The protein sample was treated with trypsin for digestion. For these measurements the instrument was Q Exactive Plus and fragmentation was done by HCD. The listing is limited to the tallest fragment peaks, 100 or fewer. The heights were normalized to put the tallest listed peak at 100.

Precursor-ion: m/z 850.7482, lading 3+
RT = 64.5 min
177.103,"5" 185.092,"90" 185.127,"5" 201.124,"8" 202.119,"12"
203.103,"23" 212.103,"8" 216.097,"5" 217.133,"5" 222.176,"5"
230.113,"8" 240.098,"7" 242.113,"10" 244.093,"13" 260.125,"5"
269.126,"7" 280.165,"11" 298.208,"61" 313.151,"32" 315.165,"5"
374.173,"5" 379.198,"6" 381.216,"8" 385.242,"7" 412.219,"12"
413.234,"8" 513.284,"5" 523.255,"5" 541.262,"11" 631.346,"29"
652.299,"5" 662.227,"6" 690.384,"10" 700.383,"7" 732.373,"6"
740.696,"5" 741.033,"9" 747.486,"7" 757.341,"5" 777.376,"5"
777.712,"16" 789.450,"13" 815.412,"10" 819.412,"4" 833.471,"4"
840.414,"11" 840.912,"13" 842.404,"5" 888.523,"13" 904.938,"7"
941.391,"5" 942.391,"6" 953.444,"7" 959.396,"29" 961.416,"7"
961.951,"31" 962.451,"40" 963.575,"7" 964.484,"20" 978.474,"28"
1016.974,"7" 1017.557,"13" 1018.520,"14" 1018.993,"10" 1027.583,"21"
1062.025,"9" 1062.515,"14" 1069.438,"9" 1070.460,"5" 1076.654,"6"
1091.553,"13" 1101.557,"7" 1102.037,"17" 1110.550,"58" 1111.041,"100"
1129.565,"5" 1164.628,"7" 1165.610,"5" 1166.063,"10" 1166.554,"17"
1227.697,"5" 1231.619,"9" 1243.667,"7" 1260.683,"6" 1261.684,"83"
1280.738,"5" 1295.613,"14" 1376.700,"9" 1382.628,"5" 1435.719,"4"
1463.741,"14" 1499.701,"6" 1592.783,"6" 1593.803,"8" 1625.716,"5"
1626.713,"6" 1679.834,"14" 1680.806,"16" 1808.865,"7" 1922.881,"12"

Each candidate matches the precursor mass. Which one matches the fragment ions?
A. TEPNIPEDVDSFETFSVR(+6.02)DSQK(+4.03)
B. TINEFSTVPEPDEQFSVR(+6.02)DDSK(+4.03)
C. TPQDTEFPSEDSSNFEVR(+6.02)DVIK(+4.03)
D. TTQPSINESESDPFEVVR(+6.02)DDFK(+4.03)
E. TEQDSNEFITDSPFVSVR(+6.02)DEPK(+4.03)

It is D, TTQPSINESESDPFEVVR(+6.02)DDFK(+4.03).

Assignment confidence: secure
Fragment annotation: 298.208 [y2], 413.234 [y3], 690.384 [y5], 789.450 [y6], 888.523 [y7], 1017.557 [y8], 1164.628 [y9], 1261.684 [y10], 631.346 [y10 2+], 1376.700 [y11], 1463.741 [y12], 732.373 [y12 2+], 1592.783 [y13], 1679.834 [y14], 840.414 [y14 2+], 1808.865 [y15], 904.938 [y15 2+], 1922.881 [y16], 961.951 [y16 2+], 1062.025 [y18 2+], 1110.550 [y19 2+], 740.696 [y19 3+], 203.103 [b2], 1243.667 [y10-H2O], 953.444 [y16-NH3 2+], 1102.037 [y19-NH3 2+], 1166.063 [y20-NH3 2+], 185.092 [b2-H2O], 313.151 [b3-H2O], 1070.460 [b10-NH3], 201.124 [internal SI], 202.119 [internal TQ-CO], 212.103 [internal TQ-H2O], 216.097 [internal NE-CO], 230.113 [internal TQ], 244.093 [internal NE], 315.165 [internal SIN], 374.173 [internal PFE], 412.219 [internal PSIN], 541.262 [internal PSINE], 741.033 [y19 3+ M+1], 840.912 [y14 2+ M+1], 962.451 [y16 2+ M+1]